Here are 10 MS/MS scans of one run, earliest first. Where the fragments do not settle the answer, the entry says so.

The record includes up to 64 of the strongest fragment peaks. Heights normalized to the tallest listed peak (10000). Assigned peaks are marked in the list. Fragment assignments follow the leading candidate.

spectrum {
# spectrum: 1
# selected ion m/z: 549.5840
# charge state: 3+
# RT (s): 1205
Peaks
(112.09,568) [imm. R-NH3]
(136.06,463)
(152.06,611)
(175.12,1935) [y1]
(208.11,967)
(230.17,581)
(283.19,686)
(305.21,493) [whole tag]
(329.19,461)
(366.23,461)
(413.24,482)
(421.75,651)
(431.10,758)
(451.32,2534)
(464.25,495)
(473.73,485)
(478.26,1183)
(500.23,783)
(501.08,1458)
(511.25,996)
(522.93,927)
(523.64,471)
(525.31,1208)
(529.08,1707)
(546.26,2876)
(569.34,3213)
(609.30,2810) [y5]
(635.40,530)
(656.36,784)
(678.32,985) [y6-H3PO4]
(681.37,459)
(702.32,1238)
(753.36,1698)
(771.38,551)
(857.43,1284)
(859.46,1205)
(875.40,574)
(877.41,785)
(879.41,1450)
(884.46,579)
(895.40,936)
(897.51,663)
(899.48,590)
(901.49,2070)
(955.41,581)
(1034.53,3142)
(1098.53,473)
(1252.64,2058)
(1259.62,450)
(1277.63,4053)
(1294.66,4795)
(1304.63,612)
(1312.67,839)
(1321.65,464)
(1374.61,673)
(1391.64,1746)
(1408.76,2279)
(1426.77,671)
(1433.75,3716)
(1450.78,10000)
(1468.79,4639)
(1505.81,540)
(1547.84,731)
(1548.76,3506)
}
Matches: {"[TMTpro]-S[Phospho]RSRS[Phospho]PYSSR": "tentative", "[TMTpro]-SRS[Phospho]RS[Phospho]PYSSR": "speculative", "[TMTpro]-S[Phospho]RS[Phospho]RSPYSSR": "speculative"}

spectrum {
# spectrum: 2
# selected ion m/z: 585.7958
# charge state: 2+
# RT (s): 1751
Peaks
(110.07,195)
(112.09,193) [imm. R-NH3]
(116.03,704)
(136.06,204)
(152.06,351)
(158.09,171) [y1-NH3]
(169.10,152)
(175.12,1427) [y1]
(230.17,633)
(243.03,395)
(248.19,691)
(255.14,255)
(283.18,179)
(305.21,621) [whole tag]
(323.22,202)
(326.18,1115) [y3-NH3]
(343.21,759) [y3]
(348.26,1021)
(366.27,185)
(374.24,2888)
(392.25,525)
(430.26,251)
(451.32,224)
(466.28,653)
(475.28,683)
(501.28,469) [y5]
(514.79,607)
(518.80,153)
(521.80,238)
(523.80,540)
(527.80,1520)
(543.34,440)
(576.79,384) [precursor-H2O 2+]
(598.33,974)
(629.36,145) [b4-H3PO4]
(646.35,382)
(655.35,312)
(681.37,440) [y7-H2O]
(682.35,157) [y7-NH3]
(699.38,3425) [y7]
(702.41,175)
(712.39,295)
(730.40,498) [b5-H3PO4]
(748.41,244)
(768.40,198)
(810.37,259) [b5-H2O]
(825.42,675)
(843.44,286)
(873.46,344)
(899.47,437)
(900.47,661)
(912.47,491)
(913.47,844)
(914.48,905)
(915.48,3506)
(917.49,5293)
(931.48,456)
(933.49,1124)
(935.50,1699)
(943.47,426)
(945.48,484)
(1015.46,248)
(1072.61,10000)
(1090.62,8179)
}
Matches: {"[TMTpro]-S[Phospho]PTGTPAR": "good"}
Chemical formula: C40[13C]7H81N12[15N]2O18P
Cleavages seen: 4 of 7

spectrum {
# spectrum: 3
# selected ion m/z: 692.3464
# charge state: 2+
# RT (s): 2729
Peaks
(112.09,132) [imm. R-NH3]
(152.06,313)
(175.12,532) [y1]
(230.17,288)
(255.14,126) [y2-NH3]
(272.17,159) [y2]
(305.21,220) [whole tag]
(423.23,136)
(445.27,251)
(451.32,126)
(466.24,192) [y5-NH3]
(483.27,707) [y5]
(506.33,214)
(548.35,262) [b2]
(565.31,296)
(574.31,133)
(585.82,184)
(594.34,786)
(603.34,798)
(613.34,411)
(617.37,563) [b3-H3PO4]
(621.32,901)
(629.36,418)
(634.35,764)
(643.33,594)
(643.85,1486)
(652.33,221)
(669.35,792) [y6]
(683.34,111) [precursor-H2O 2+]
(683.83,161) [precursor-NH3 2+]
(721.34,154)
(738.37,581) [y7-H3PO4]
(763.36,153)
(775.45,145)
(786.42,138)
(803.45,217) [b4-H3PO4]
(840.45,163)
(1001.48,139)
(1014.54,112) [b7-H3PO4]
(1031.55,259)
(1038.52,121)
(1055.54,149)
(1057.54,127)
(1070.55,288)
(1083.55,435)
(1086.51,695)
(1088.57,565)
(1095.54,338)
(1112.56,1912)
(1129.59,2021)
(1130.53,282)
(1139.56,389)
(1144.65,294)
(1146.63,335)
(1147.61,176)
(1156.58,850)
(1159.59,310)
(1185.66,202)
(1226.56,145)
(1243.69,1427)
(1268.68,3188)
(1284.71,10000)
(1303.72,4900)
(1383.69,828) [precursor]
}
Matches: {"[TMTpro]-SRS[Phospho]WPGGPR": "good"}
Chemical formula: C51[13C]7H92N17[15N]2O18P
Cleavages seen: 5 of 8

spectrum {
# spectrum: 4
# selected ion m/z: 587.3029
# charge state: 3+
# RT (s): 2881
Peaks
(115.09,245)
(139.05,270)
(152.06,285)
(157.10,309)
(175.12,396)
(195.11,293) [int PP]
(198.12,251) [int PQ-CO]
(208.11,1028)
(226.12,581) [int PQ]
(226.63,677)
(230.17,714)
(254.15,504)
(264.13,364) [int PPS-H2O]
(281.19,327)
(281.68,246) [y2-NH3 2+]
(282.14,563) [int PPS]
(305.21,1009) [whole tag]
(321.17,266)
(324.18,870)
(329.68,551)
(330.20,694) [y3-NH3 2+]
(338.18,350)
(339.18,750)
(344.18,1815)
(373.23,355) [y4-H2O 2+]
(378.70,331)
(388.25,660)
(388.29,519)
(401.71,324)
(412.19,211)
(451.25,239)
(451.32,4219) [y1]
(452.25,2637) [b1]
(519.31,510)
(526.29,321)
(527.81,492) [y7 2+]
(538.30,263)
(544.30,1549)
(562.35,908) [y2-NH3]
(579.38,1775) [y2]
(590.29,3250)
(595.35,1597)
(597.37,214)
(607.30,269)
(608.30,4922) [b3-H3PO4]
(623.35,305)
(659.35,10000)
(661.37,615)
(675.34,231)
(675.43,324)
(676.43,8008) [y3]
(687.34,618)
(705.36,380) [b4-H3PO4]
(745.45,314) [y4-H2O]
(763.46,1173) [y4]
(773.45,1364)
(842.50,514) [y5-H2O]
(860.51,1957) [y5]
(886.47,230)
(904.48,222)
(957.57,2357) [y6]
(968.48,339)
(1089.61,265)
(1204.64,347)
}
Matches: {"[TMTpro]-M[Oxidation]SS[Phospho]PPPSPQK[TMTpro]": "good", "[TMTpro]-M[Oxidation]S[Phospho]SPPPSPQK[TMTpro]": "speculative"}
Chemical formula: C61[13C]14H125N14[15N]4O25PS
Cleavages seen: 8 of 9

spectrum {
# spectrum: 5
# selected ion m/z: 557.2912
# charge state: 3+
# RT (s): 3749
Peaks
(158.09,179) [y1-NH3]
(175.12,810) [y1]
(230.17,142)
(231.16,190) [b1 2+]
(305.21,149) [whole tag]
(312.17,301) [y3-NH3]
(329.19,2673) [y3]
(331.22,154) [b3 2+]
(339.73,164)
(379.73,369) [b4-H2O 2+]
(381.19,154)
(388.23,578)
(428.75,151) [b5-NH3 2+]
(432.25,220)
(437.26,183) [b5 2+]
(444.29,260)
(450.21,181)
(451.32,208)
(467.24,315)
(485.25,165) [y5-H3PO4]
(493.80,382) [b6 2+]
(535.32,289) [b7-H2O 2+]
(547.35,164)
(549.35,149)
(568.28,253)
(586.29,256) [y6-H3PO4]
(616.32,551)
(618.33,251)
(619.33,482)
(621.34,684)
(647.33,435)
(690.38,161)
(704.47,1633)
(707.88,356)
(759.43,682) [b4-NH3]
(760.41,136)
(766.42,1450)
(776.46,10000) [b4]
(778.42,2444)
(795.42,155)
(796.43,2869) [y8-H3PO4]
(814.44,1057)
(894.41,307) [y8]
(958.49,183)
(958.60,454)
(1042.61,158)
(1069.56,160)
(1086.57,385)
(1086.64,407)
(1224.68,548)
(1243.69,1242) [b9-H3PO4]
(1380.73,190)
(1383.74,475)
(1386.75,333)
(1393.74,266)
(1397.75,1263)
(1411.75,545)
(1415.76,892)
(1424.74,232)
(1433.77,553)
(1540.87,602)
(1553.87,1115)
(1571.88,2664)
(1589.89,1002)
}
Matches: {"[TMTpro]-RISDPLTSS[Phospho]PGR": "fair", "[TMTpro]-RISDPLT[Phospho]SSPGR": "speculative", "[TMTpro]-RISDPLTS[Phospho]SPGR": "speculative"}

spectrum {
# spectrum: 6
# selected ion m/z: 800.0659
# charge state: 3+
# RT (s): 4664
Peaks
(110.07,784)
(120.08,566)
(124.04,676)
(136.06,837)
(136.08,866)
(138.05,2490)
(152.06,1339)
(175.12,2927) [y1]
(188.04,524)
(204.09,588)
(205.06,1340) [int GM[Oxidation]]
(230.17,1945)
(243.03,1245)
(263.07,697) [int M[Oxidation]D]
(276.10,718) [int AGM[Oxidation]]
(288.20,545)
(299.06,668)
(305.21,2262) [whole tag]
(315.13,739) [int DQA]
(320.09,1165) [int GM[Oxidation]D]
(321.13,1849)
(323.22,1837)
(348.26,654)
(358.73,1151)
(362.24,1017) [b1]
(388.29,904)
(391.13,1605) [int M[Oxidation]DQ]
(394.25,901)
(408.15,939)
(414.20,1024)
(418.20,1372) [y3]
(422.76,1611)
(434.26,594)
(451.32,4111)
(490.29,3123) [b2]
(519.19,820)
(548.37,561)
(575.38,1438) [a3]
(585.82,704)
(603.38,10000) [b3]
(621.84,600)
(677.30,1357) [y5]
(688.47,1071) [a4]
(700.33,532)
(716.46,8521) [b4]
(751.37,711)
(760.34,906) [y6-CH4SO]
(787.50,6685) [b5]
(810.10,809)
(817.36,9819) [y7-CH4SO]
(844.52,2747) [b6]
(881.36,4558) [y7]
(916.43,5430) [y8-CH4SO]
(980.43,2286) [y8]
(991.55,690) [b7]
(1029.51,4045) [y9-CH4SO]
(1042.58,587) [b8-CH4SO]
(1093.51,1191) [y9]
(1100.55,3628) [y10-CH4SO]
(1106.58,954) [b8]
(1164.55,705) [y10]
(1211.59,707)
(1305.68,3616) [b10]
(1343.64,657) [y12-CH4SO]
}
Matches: {"[TMTpro]-GQLIAGM[Oxidation]DQALVGM[Oxidation]C[Carbamidomethyl]VNER": "firm"}
Chemical formula: C92[13C]7H169N27[15N]2O33S3
Cleavages seen: 15 of 18

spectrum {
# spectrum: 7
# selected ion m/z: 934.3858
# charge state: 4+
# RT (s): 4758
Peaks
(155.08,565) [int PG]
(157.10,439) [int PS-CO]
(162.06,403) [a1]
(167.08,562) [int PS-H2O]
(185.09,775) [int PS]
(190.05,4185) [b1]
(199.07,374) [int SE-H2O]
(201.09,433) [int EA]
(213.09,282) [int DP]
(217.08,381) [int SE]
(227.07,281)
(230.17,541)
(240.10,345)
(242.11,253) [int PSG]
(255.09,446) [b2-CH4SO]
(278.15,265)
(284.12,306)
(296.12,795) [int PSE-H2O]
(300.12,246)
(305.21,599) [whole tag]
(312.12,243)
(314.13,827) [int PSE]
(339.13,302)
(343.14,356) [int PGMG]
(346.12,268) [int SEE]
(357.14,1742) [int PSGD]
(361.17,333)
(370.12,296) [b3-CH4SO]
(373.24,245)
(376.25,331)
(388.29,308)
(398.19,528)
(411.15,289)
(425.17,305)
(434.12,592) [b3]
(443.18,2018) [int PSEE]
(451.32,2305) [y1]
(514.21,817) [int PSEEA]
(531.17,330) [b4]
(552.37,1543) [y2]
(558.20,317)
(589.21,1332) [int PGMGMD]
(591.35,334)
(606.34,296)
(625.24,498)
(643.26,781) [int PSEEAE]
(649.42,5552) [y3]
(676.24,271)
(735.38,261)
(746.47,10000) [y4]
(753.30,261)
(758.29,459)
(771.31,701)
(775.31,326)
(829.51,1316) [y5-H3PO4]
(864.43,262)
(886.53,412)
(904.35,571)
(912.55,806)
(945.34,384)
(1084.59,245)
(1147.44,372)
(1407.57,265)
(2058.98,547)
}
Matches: {"[Acetyl]-M[Oxidation]EDPSEEAEQPSGDPGMGMDSVEAGDTT[Phospho]PPTK[TMTpro]": "fair"}

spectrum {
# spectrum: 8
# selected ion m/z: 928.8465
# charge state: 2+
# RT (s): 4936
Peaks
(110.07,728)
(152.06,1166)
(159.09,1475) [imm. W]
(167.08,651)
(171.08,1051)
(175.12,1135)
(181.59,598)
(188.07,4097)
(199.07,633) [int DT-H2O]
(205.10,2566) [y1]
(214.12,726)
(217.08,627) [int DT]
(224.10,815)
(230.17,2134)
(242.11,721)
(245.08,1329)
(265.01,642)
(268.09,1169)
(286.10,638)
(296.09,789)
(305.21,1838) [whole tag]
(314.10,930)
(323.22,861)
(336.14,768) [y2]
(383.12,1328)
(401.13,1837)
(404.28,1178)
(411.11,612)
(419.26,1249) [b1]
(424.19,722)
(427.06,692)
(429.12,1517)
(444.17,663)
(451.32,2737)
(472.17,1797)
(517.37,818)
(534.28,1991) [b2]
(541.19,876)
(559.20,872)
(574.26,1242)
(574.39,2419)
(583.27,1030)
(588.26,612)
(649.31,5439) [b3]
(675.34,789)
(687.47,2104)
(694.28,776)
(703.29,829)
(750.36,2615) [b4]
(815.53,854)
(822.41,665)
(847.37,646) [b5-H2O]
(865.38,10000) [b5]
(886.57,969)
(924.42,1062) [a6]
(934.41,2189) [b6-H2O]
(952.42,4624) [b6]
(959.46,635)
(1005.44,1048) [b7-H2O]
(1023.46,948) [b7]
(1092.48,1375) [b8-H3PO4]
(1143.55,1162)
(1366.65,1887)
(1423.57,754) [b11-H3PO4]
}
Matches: {"[TMTpro]-NDDTDSAS[Phospho]TDDMW": "good", "[TMTpro]-NDDTDSAST[Phospho]DDMW": "speculative"}
Chemical formula: C65[13C]7H107N16[15N]2O35PS
Cleavages seen: 9 of 12

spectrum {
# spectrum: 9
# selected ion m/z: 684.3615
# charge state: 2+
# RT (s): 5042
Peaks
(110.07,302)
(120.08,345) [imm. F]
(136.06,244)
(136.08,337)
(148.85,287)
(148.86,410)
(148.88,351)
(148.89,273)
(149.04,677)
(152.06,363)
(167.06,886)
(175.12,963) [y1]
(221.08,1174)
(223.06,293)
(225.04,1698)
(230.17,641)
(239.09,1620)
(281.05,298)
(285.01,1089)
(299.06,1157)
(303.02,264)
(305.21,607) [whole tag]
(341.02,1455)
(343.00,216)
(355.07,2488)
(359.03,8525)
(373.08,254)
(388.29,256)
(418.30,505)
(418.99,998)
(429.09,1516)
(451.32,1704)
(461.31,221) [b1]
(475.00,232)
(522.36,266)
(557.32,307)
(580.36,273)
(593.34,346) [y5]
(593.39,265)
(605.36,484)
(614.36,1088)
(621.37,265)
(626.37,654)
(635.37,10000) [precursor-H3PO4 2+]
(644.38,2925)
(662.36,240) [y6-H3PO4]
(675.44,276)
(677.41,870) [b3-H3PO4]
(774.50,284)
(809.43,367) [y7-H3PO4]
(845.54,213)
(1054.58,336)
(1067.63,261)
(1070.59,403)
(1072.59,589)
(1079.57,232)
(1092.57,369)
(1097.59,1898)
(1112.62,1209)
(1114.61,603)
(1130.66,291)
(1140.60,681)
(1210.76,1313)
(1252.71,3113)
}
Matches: {"[TMTpro]-RFS[Phospho]ISFAR": "good"}
Chemical formula: C53[13C]7H96N15[15N]2O17P
Cleavages seen: 3 of 7

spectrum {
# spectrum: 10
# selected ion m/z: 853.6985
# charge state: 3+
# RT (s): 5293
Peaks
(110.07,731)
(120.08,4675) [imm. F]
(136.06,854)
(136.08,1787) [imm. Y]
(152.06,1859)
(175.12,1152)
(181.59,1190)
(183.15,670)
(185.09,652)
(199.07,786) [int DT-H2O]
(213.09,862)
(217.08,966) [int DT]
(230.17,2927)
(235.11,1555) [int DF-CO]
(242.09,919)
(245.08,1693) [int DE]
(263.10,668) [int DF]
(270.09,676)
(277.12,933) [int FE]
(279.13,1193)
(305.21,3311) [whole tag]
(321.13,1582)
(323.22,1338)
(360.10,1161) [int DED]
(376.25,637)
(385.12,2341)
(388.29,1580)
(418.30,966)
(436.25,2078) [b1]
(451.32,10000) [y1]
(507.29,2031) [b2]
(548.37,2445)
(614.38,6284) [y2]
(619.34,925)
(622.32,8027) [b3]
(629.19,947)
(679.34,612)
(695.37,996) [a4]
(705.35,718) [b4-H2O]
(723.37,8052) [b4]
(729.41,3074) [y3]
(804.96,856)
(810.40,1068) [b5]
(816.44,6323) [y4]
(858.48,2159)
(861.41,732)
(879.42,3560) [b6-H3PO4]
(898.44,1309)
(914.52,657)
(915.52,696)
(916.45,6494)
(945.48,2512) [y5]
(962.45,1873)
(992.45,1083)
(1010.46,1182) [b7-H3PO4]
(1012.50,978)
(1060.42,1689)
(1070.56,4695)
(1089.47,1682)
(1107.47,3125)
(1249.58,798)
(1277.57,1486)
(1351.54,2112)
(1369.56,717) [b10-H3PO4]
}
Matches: {"[TMTpro]-MADTSS[Phospho]MDEDFESDYK[TMTpro]": "good"}
Chemical formula: C92[13C]14H162N19[15N]4O43PS2
Cleavages seen: 10 of 15

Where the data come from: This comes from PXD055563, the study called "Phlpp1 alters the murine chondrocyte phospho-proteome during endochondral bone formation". Material from Mus musculus was analysed. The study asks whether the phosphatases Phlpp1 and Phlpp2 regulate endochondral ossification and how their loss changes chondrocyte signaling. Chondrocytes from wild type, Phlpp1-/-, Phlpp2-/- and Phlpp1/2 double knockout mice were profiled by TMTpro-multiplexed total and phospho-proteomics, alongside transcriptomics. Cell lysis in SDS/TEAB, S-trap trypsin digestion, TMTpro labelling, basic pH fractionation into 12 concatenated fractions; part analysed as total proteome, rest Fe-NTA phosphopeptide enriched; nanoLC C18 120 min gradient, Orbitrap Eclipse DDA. Sample conditions: material: chondrocytes; extract: phosphopeptide enriched (Fe-NTA); fraction: 08. Digestion enzyme: trypsin.